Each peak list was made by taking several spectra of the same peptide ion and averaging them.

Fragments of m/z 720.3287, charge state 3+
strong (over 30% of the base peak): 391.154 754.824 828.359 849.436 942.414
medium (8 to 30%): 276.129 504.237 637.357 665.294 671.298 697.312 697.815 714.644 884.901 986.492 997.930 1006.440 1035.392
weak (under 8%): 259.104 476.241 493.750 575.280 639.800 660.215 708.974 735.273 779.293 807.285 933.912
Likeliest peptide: FQDLFDDEYHPDVYSIR, very high
Formula: C99H135N23O32 | Calculated mass: 2157.9643 Da | Residues whose order the peaks leave open: P11-D12, V13-R17
Peak annotations:
637.357 → y5
849.436 → y7
986.492 → y8
493.750 → y8++
575.280 → y9++
639.800 → y10++
697.312 → y11++
754.824 → y12++
828.359 → y13++
884.901 → y14++
942.414 → y15++
1006.440 → y16++
671.298 → y16+++
276.129 → b2
391.154 → b3
504.237 → b4
997.930 → y16-NH3++
259.104 → b2-NH3
476.241 → a4
714.644 → p-NH3+++
697.815 → y11++ iso1

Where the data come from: Sample origin: Zea mays. The technique used to fragment the peptides was CID.